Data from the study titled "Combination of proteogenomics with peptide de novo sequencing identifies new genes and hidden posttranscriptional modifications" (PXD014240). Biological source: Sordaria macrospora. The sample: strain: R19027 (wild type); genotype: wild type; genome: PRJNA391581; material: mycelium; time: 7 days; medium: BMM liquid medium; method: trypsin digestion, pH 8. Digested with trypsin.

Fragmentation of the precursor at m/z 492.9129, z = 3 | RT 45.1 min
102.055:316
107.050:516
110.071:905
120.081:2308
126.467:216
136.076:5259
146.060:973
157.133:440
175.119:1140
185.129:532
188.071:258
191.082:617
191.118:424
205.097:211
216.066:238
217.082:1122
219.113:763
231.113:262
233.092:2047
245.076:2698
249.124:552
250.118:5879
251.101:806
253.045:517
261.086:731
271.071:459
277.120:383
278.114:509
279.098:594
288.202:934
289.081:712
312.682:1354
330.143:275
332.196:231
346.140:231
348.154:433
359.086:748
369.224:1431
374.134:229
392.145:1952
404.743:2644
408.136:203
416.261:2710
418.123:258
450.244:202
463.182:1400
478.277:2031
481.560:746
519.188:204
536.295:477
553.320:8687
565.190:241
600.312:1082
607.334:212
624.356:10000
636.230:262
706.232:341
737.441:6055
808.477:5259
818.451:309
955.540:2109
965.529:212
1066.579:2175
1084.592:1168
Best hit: NYDEFALAHQLR, almost certain
Chemical formula: C66H97N19O20
Error: +0.8 ppm
Backbone bonds with an ion: 10 of 11
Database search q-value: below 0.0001
Taxon: Sordaria macrospora
Precursor neutral mass: 1475.717 Da
Ions assigned: 102.055: imm E | 110.071: imm H | 120.081: imm F | 136.076: imm Y | 157.133: int. AL-CO | 175.119: y(1) | 185.129: int. AL | 191.118: int. FA-CO | 217.082: int. DE-CO | 219.113: int. FA | 245.076: int. DE | 249.124: int. EF-CO | 250.118: a(2) | 251.101: int. YD-CO | 261.086: b(2)-NH3 | 277.120: int. EF | 278.114: b(2) | 279.098: int. YD | 288.202: y(2) | 312.682: y(5)++ | 330.143: int. EFA-H2O | 332.196: int. FAL | 348.154: int. EFA | 369.224: y(6)++ | 374.134: int. DEF-H2O | 392.145: int. DEF | 404.743: y(7)++ | 408.136: int. YDE | 416.261: y(3) | 450.244: int. LAHQ | 463.182: int. DEFA | 478.277: y(8)++ | 536.295: y(4)-NH3 | 553.320: y(4) | 600.312: y(10)++ | 607.334: y(5)-NH3 | 624.356: y(5) | 737.441: y(6) | 808.477: y(7) | 955.540: y(8) | 1066.579: y(9)-H2O | 1084.592: y(9)